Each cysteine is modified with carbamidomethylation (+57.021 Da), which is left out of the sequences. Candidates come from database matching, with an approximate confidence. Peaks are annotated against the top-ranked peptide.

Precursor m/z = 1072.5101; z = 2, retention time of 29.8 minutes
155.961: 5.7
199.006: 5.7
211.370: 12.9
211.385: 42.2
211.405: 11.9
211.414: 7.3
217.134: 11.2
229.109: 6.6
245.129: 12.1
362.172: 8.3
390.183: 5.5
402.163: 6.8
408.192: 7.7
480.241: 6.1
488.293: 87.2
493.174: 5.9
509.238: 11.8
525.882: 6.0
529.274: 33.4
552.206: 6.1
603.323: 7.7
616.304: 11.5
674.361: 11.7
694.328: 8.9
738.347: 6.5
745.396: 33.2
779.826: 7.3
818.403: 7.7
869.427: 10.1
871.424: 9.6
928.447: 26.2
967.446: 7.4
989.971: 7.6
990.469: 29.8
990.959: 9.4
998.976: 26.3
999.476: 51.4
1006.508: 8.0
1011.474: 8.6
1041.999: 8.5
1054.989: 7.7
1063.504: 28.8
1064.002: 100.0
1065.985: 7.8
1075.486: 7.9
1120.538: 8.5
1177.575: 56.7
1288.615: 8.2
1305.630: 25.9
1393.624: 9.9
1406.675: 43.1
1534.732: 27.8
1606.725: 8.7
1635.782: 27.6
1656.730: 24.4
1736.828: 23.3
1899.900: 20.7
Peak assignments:
- 488.29: y4
- 603.32: y5
- 674.36: y6
- 745.40: y7
- 1006.51: y9
- 1120.54: y10
- 1177.58: y11
- 1305.63: y12
- 1406.68: y13
- 1534.73: y14
- 1635.78: y15
- 818.40: y15++
- 1736.83: y16
- 1899.90: y17
- 998.98: y18++
- 245.13: b2
- 408.19: b3
- 509.24: b4
- 738.35: b6
- 967.45: b8
- 1656.73: b15
- 1288.62: y12-NH3
- 989.97: y18-H2O++
- 390.18: b3-H2O
- 990.47: b18-H2O++
- 990.96: b18-NH3++
- 217.13: a2
- 1063.50: p-H2O++
- 1064.00: p-NH3++
- 362.17: internal PYT
- 999.48: y18++ M+1
Peptide call: FPYTTQTQGNNFAADQRGK
Estimated confidence: 0.99
PTMs: none | Cleavages seen: 14 of 18 | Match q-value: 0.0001 | Organism: Synechocystis sp. | Residues whose order the peaks leave open: N11-F12, Q16-K19

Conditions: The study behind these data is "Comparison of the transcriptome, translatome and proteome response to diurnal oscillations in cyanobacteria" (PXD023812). The specimen is from Synechocystis sp. PCC 6803 substr. GT-I. The study asks why oscillating transcription under day-night cycles does not translate into oscillating protein levels in cyanobacteria. Synechocystis sp. PCC 6803 was grown in a turbidostat photobioreactor under an artificial sinusoidal day-night light regime and sampled at five diurnal time points in duplicate. The runs are the shotgun proteomics layer of a transcriptome, translatome and proteome comparison. Conditions of this sample: strain: PCC 6803 substrain GT-I; material: cells; medium: BG-11; setting: turbidostat photobioreactor, artificial day-night light regime, 7% CO2. The proteins underwent trypsin digestion. The measurements used Q Exactive HF as the mass spectrometer and HCD for fragmentation.